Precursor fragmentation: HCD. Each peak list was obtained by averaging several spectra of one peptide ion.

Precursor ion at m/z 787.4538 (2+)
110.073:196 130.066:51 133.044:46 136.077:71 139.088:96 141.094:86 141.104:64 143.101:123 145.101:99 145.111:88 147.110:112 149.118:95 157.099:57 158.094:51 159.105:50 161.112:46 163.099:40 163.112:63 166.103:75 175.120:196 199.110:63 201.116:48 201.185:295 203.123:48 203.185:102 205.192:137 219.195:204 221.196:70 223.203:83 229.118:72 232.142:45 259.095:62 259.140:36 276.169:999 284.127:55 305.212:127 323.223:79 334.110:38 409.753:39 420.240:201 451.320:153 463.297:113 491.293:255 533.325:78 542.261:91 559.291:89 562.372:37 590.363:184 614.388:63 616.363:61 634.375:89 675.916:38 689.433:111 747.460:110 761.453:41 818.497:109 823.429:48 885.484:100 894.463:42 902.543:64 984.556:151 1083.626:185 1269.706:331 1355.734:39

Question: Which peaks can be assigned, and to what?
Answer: y1-NH3 (158.094); y1 (175.120); y2-NH3 (259.140); y2 (276.169); internal PAD (284.127); intact tag (305.212); a1 (463.297); b1 (491.293); y5-NH3 (542.261); y5 (559.291); a2 (562.372); b2 (590.363); b3 (689.433); y8 (885.484); b5 (902.543); y9 (984.556); y10 (1083.626)

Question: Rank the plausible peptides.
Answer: [iTRAQ8plex]-WVVVNLPADTR
Confidence in the match: firm, 99%
Alternative assignments: none

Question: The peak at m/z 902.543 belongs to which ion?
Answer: Identity of m/z 902.543: b5 - the first 5 residues (WVVVN), charge 1+.